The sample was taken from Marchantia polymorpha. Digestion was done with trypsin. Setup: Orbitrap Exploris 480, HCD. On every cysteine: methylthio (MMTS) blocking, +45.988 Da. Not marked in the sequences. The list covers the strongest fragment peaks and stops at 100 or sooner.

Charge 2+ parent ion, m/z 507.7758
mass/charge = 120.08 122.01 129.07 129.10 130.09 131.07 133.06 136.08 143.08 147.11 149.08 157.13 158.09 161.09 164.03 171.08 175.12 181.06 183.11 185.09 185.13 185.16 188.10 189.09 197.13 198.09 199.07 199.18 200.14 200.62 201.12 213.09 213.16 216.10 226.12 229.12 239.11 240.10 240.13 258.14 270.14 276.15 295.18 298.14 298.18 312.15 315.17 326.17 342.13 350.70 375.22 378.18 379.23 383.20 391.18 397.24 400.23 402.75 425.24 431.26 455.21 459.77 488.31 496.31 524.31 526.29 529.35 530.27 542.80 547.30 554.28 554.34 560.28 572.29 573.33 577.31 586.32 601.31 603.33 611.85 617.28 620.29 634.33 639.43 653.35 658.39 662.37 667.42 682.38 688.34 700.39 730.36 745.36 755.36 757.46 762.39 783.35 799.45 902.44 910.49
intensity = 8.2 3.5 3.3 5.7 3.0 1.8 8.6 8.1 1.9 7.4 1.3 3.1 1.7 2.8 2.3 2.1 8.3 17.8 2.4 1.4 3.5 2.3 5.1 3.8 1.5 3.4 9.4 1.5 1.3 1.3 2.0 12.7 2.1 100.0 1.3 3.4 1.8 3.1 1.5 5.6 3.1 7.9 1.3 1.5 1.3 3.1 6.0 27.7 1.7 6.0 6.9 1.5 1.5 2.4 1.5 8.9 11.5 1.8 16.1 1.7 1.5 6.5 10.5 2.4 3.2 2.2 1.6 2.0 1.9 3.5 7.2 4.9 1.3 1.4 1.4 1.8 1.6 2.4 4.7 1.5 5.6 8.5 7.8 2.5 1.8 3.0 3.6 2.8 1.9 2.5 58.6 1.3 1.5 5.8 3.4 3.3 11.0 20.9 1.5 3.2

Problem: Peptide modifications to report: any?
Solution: Modifications to report: none.

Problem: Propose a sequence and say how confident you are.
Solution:
1. SQVPDLVEK: very strong

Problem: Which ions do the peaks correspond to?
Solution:
y1+ 147.11
y2+ 276.15
y3+ 375.22
y4+ 488.31
y5+ 603.33
y6+ 700.39
y6++ 350.70
y7+ 799.45
y7++ 400.23
b2+ 216.10
b3+ 315.17
y1-H2O+ 129.10
y1-NH3+ 130.09
y2-H2O+ 258.14
y6-H2O+ 682.38
y8-NH3+ 910.49
b2-H2O+ 198.09
b2-NH3+ 199.07
b3-NH3+ 298.14
a2+ 188.10
internal PD-CO 185.09
internal LV-CO 185.16
internal VP 197.13
internal DL-CO 201.12
internal PD 213.09
internal LV 213.16
internal DL 229.12
internal VPD 312.15
internal PDL 326.17
internal VPDL 425.24
internal PDLVE 554.28

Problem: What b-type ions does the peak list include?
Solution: b2 and b3.

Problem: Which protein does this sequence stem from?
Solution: S-(hydroxymethyl)glutathione dehydrogenase (AXG93_4368s1370, A0A176VY34), residues 337 to 345; number of other genes with the same peptide: 1.

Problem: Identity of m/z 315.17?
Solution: m/z 315.17 is due to b3+, that is, the first 3 residues (SQV), charge 1+.